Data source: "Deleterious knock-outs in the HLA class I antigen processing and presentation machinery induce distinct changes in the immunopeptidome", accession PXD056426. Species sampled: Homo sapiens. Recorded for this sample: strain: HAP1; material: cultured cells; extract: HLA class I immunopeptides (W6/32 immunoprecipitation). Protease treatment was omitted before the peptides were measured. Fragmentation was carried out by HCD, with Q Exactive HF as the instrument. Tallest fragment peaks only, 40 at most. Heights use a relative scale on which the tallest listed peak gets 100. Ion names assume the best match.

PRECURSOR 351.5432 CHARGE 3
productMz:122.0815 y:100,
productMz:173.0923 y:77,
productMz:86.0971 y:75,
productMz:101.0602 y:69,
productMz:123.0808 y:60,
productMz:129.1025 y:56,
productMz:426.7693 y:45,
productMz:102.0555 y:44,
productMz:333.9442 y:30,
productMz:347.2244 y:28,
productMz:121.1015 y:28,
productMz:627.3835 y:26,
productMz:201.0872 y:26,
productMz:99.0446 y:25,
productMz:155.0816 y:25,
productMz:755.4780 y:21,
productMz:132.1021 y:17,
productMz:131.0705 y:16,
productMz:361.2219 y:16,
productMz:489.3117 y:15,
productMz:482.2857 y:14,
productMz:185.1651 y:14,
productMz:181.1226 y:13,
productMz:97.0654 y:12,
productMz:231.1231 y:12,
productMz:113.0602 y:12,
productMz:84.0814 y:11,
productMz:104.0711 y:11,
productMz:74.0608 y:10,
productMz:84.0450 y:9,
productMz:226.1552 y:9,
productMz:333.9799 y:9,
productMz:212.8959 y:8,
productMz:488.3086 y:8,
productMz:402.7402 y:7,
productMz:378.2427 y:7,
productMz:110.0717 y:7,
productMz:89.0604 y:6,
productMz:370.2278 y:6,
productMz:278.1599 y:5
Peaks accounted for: 132.1021: y1 +L; 627.3835: y5; 755.4780: y6 +K; 378.2427: y6 2+; 426.7693: y7 2+ +P; 201.0872: b2 +AE; 482.2857: y8-H2O 2+; 173.0923: a2; 84.0450: immonium E-H2O; 84.0814: immonium K-NH3; 86.0971: immonium L/I; 102.0555: immonium E
Proposed sequence: AEPKERPLL
How sure: 99%
Mods: none | Formula: C47H81N13O14 | Theoretical neutral mass: 1051.6026 Da | Error: +4.9 ppm | Bond coverage: 4 of 8 | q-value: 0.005 | Taxon: Homo sapiens | Neutral mass: 1051.608 Da